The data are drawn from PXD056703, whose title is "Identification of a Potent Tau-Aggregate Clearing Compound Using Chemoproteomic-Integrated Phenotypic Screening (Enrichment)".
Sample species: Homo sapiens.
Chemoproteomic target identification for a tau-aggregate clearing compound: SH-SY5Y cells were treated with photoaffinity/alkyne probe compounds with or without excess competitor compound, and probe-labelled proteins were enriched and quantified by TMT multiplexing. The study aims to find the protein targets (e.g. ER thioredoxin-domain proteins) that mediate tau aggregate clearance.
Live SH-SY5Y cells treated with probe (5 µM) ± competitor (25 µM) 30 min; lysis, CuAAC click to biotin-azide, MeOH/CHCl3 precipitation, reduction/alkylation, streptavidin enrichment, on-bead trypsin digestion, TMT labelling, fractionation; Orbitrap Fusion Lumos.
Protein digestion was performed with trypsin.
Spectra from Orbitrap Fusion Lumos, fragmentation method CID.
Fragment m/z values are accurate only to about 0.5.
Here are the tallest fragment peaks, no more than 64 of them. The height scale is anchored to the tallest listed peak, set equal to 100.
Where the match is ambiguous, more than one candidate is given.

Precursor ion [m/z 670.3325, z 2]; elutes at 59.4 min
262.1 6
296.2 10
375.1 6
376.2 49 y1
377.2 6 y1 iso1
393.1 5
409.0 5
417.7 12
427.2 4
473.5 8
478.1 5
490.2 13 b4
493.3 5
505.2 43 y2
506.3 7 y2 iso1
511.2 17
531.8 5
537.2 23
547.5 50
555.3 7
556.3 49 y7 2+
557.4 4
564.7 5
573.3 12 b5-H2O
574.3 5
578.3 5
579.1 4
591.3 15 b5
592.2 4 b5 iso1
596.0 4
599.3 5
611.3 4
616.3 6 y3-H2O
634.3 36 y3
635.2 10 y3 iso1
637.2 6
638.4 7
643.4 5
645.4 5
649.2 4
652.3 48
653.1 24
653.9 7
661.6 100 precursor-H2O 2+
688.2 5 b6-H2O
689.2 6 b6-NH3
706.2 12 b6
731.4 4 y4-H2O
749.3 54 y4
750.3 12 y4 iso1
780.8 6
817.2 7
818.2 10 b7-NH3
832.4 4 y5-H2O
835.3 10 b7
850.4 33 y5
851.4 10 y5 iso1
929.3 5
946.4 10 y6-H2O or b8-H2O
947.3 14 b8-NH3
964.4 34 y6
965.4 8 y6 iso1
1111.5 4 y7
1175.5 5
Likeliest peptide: LDFNTDEEK(+229.16)
Chance of being right: 99%
Modified residues: a TMT 6/10/11-plex tag on K9; Molecular formula: C55[13C]4H91N12[15N]O22; Calculated mass: 1338.6506 Da; Share of listed intensity explained: 64%; Backbone bonds with an ion: 7 of 8; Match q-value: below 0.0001; Protein's organism: Homo sapiens; Order not fixed by the main ion series: L1-D2